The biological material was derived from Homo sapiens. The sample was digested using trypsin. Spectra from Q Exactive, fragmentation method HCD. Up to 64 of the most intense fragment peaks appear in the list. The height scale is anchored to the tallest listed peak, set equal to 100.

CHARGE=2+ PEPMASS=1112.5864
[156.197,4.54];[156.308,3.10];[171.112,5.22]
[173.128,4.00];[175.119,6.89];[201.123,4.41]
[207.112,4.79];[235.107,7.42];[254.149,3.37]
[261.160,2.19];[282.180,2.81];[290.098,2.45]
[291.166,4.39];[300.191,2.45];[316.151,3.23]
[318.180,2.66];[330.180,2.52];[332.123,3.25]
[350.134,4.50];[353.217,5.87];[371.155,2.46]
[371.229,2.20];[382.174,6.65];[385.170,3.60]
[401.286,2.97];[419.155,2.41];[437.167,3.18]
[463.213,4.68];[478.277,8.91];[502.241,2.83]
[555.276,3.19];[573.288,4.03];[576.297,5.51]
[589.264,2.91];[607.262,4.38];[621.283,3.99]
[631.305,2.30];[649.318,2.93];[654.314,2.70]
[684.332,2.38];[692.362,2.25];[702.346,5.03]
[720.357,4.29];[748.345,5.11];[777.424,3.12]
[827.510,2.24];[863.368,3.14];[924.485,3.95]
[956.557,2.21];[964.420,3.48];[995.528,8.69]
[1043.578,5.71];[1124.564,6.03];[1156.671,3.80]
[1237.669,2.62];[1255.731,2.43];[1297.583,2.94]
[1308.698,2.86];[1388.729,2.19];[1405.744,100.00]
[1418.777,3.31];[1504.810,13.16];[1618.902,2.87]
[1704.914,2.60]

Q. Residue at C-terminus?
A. Arginine (R)

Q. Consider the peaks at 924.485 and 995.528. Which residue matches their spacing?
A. With a residue mass of 71.037, alanine (A) matches the gap of 71.043.

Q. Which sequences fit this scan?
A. AVFSDSLVPALEAFGLEGVFR (99%)

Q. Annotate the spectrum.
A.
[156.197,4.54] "?";[156.308,3.10] "?";[171.112,5.22] "b2"
[173.128,4.00] "int(SL-28)";[175.119,6.89] "y1";[201.123,4.41] "int(SL)"
[207.112,4.79] "int(FS-28)";[235.107,7.42] "int(FS)";[254.149,3.37] "?"
[261.160,2.19] "?";[282.180,2.81] "int(PAL)";[290.098,2.45] "int(SDS)"
[291.166,4.39] "?";[300.191,2.45] "int(SLV)";[316.151,3.23] "int(DSL)"
[318.180,2.66] "b3";[330.180,2.52] "?";[332.123,3.25] "int(FSD-18)"
[350.134,4.50] "int(FSD)";[353.217,5.87] "?";[371.155,2.46] "?"
[371.229,2.20] "?";[382.174,6.65] "?";[385.170,3.60] "?"
[401.286,2.97] "?";[419.155,2.41] "?";[437.167,3.18] "int(FSDS)"
[463.213,4.68] "?";[478.277,8.91] "y4";[502.241,2.83] "?"
[555.276,3.19] "?";[573.288,4.03] "?";[576.297,5.51] "?"
[589.264,2.91] "b6-18";[607.262,4.38] "?";[621.283,3.99] "?"
[631.305,2.30] "?";[649.318,2.93] "?";[654.314,2.70] "?"
[684.332,2.38] "?";[692.362,2.25] "a7";[702.346,5.03] "b7-18"
[720.357,4.29] "b7";[748.345,5.11] "?";[777.424,3.12] "y7"
[827.510,2.24] "?";[863.368,3.14] "?";[924.485,3.95] "y8"
[956.557,2.21] "?";[964.420,3.48] "?";[995.528,8.69] "y9"
[1043.578,5.71] "?";[1124.564,6.03] "y10";[1156.671,3.80] "?"
[1237.669,2.62] "y11";[1255.731,2.43] "?";[1297.583,2.94] "?"
[1308.698,2.86] "y12";[1388.729,2.19] "y13-17";[1405.744,100.00] "y13"
[1418.777,3.31] "?";[1504.810,13.16] "y14";[1618.902,2.87] "?"
[1704.914,2.60] "y16"

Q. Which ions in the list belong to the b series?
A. b2, b3 and b7.

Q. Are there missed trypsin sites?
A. It has none.

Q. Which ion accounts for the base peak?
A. The ion observed at m/z 1405.744 is y13. It represents the last 13 residues (PALEAFGLEGVFR), charge 1+.

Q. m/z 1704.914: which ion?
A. m/z 1704.914 is identified as y16, representing the last 16 residues (SLVPALEAFGLEGVFR), charge 1+.